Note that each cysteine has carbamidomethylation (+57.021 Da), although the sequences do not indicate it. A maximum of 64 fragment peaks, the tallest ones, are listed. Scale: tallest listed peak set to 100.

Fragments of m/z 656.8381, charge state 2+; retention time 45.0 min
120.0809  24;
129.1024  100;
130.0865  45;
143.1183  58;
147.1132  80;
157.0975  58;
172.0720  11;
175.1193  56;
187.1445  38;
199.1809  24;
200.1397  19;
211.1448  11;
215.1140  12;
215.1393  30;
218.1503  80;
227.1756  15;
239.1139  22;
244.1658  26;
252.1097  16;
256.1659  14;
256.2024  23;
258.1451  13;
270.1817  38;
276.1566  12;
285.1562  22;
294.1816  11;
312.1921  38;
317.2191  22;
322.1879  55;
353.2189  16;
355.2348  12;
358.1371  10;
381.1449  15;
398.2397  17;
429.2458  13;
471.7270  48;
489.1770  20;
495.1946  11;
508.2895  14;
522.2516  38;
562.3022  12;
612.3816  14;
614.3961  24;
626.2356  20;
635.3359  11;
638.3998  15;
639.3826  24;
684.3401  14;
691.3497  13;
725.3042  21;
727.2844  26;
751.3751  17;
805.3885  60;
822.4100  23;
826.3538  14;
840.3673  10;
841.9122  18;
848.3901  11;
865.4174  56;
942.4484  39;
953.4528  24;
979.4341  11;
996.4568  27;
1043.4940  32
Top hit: (carb)-LLTHNENMVAK [0.99]
Formula: C55H93N17O18S
Monoisotopic mass: 1311.6605 Da
Bonds covered: 10 of 10
From protein: Large ribosomal subunit protein uL1 (RPL10A, P62906)
Location: 137-147
Organism: Homo sapiens
Measured neutral mass: 1311.662 Da
Peak identities: 147.1132: y1+ | 218.1503: y2+ | 317.2191: y3+ | 562.3022: y5+ | 691.3497: y6+ | 805.3885: y7+ | 942.4484: y8+ | 471.7270: y8++ | 1043.4940: y9+ | 522.2516: y9++ | 157.0975: b1+ | 270.1817: b2+ | 508.2895: b4+ | 751.3751: b6+ | 865.4174: b7+ | 996.4568: b8+ | 130.0865: y1-NH3+ | 200.1397: y2-H2O+ | 353.2189: b3-H2O+ | 848.3901: b7-NH3+ | 979.4341: b8-NH3+ | 129.1024: a1+ | 187.1445: int. LT-CO | 215.1393: int. LT | 239.1139: int. TH | 252.1097: int. HN | 358.1371: int. NEN | 489.1770: int. NENM | 495.1946: int. HNEN

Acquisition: This sample is of Homo sapiens origin. MS2 fragmentation method: HCD.